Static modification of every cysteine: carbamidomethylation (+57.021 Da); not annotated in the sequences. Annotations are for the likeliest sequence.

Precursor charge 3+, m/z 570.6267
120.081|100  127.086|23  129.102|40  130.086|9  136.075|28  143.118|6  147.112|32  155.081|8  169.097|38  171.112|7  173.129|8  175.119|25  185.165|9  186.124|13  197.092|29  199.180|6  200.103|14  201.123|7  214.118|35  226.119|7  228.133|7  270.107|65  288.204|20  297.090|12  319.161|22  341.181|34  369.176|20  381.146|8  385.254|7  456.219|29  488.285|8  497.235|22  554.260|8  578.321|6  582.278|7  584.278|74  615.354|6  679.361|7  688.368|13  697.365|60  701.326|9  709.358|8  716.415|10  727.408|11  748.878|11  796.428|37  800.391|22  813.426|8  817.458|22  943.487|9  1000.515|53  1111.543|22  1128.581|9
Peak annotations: 147.112: y(1) +K, 319.161: y(3) +GD, 456.219: y(4) +H, 584.278: y(6) +GA, 697.365: y(7) +I, 796.428: y(8) +V, 943.487: y(9) +F, 1000.515: y(10) +G, 1128.581: y(11) +Q, 748.878: y(15)^2, 214.118: b(2) +VN, 582.278: b(6), 129.102: y(1)-H2O, 130.086: y(1)-NH3, 1111.543: y(11)-NH3, 197.092: b(2)-NH3, 186.124: a(2), 127.086: PG-CO internal, 143.118: IG-CO internal, 155.081: PG internal, 171.112: IG internal, 228.133: VQ internal, 270.107: PGD internal, 369.176: PGDV internal, 497.235: PGDVQ internal, 554.260: PGDVQG internal, 120.081: immonium F
ID: VNPGDVQGFVIGAHGDK
ID confidence: 0.99
PTMs: none
Chemical formula: C75H116N22O24
Error: +2.9 ppm
Cleavages seen: 10 of 16
Source protein: L-lactate dehydrogenase (PBANKA_1340400, A0A509AR16)
Species: Plasmodium berghei
Observed mass: 1708.858 Da

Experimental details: Digestion of the proteins employed trypsin. The experiment used Q Exactive Plus as its mass spectrometer.